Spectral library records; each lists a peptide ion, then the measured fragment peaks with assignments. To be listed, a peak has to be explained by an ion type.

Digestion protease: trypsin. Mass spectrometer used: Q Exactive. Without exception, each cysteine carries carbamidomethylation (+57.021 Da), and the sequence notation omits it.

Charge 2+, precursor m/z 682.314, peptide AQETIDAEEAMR
• 102.056;5 E immonium
• 104.054;3 M immonium
• 112.088;4 R-NH3 immonium
• 158.092;11 y1-NH3
• 159.076;4 internal DA-CO
• 172.108;10 a2
• 175.119;47 y1
• 183.077;61 b2-NH3
• 187.072;6 internal DA
• 200.104;91 b2
• 201.087;10 internal AE
• 213.088;10 internal ET-H2O
• 231.098;5 internal ET
• 240.098;4 internal QE-H2O
• 241.081;3 internal EE-H2O
• 258.108;4 internal QE
• 259.094;3 internal EE
• 289.134;5 y2-NH3
• 306.160;5 y2
• 312.119;6 b3-NH3
• 316.115;6 internal DAE
• 329.146;13 b3
• 377.196;25 y3
• 412.185;7 b4-H2O
• 445.158;5 internal DAEE
• 506.242;26 y4
• 635.282;10 y5
• 706.319;92 y6
• 821.348;100 y7
• 934.437;30 y8
• 1035.480;66 y9
• 1164.526;64 y10
• 1275.551;6 y11-NH3
Conf.: firm, 99%

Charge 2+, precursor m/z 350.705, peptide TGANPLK
• 129.103;81 y1-H2O
• 130.087;82 y1-NH3
• 131.082;22 a2
• 141.066;17 b2-H2O
• 147.113;97 y1
• 159.077;41 b2
• 212.103;11 b3-H2O
• 243.108;17 internal GAN
• 260.198;20 y2
• 283.141;6 internal ANP
• 325.187;4 internal NPL
• 340.162;15 internal GANP
• 344.156;13 b4
• 357.250;100 y3
• 454.266;5 y4-NH3
• 471.293;10 y4
• 542.330;6 y5
• 599.353;61 y6
Conf.: firm, 99%

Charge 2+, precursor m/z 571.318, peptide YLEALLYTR
• 102.055;5 E immonium
• 136.076;100 Y immonium
• 175.119;9 y1
• 249.160;53 a2
• 276.167;4 y2
• 277.155;14 b2
• 314.172;11 internal LEA
• 422.204;5 y3-NH3
• 439.230;9 y3
• 552.316;15 y4
• 665.399;14 y5
• 736.436;30 y6
• 847.472;4 y7-H2O
• 848.465;4 b7-H2O
• 865.479;65 y7
• 978.565;7 y8
Conf.: firm, 99%

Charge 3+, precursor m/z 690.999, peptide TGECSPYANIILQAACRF
• 101.072;9 Q immonium
• 102.056;8 E immonium
• 120.082;44 F immonium
• 133.043;17 C(cam) immonium
• 136.076;57 Y immonium
• 141.067;4 b2-H2O
• 143.081;4 internal AA
• 159.076;15 b2
• 166.086;4 y1
• 214.155;4 internal LQ-CO
• 233.129;14 internal PY-CO
• 242.149;7 internal LQ
• 261.123;4 internal PY
• 288.118;5 b3
• 305.162;5 y2-NH3
• 313.187;6 internal LQA
• 322.188;4 y2
• 446.201;12 internal PYAN
• 465.196;6 y3-NH3
• 482.217;7 y3
• 553.254;32 y4
• 624.293;51 y5
• 632.240;9 b6
• 752.349;77 y6
• 865.438;100 y7
• 963.345;17 b9-NH3
• 978.511;31 y8
• 980.380;14 b9
Conf.: firm, 99%